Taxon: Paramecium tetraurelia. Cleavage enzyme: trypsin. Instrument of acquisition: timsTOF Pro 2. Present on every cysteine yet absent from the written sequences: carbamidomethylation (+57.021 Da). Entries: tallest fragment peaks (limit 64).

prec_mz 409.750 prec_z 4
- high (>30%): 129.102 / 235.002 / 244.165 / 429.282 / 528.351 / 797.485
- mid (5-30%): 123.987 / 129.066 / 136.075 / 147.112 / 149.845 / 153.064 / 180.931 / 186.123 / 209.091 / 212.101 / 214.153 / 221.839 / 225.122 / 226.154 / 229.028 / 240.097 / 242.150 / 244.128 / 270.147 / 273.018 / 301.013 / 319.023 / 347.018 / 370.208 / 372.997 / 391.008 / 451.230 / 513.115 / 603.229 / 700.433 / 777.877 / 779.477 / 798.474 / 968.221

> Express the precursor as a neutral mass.
The value is 1634.971 Da, the product of (m/z − 1.00728) and 4.

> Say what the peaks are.
797.485 is y8 | 129.102 is y1-18 | 244.165 is y2 | 429.282 is y4 | 528.351 is y5 | 242.150 is b2 | 244.128 is internal DK | 779.477 is y8-18 | 370.208 is b3 | 226.154 is y2-18 | 700.433 is y7 | 270.147 is internal PTA | 147.112 is y1 | 186.123 is internal GK | 225.122 is b2-17 | 214.153 is a2

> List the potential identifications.
IQQLIDKPTAVGKPK
Posterior probability: 99%